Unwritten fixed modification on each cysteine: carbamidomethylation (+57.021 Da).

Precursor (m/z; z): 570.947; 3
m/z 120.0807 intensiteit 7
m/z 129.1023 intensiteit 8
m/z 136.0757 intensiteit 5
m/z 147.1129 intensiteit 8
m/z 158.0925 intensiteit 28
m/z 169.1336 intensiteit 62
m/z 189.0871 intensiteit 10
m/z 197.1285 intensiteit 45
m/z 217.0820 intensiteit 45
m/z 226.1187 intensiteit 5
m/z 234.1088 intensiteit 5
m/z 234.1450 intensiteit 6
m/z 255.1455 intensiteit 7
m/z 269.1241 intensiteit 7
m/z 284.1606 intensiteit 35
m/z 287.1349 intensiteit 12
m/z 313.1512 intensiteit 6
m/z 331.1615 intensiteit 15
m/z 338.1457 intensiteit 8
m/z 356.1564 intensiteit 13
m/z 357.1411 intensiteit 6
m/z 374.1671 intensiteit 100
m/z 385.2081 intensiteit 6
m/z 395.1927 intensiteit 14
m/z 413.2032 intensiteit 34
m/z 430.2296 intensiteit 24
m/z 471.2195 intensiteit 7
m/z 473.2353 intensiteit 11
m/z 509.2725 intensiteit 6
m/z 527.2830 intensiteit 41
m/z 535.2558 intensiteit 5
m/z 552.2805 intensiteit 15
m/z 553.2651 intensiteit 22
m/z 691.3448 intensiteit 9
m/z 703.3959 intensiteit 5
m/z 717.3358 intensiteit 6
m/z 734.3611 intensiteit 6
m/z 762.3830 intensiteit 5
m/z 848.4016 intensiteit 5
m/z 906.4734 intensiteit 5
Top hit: RQQYSANTAAECAIK, probability 0.90
Formula: C70H115N23O25S
Intensity explained: 8%
Bond coverage: 5 of 14
From protein: Plasminogen (plg, A0A8C4EPU0)
Residues: 38-52
Neutral mass: 1709.819 Da
Residues the ladder does not order: R1-A6, A10-I14
Ions assigned: {"y1-H2O": 129.1023, "imm. Y": 136.0757, "y1": 147.1129, "y6": 691.3448, "b6-NH3": 717.3358, "b6": 734.3611, "y7": 762.3830, "b7": 848.4016}

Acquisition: Sampled organism(s): Dicentrarchus labrax. Experimental condition: material: blood serum. Protease for the digest: trypsin. The instrument in this experiment was Orbitrap Exploris 480.